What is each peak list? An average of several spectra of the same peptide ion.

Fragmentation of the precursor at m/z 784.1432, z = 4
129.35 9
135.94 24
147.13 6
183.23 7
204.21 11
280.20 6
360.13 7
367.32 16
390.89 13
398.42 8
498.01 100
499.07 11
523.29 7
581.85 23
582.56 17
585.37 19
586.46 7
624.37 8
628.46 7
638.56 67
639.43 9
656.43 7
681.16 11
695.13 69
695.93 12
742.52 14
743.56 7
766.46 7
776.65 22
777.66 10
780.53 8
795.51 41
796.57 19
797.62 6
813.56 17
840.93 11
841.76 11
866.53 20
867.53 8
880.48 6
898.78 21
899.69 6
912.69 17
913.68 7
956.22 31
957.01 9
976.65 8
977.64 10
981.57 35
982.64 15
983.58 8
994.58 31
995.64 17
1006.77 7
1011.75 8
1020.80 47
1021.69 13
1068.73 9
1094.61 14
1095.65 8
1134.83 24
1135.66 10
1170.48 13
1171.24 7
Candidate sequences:
- RRLPAADVDPALLYEDDELDAPISMYGK (0.99)
Formula: C138H217N35O46S
Explained intensity: 70%
Backbone bonds with an ion: 18 of 27
Order not fixed by the main ion series: R1-P4, A5-D7, V8-D9, P10-A11, P22-I23, S24-M25
Annotated peaks:
* 147.13 = y1
* 204.21 = y2
* 367.32 = y3
* 585.37 = y5
* 795.51 = y7
* 866.53 = y8
* 981.57 = y9
* 1094.61 = y10
* 523.29 = b4
* 780.53 = b7
* 390.89 = b7^2
* 994.58 = b9
* 498.01 = b9^2
* 581.85 = b11^2
* 638.56 = b12^2
* 695.13 = b13^2
* 776.65 = b14^2
* 840.93 = b15^2
* 898.78 = b16^2
* 956.22 = b17^2
* 1020.80 = b18^2
* 1134.83 = b20^2
* 1170.48 = b21^2
* 976.65 = b9-H2O
* 1011.75 = b18-H2O^2
* 398.42 = a3 or y7^2
* 586.46 = y5 13C
* 796.57 = y7 13C
* 867.53 = y8 13C
* 982.64 = y9 13C
* 995.64 = b9 13C
* 1095.65 = y10 13C

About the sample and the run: Source species: Zea mays. Ion dissociation was performed by HCD. MS2 resolution: low (0.5 m/z tolerance).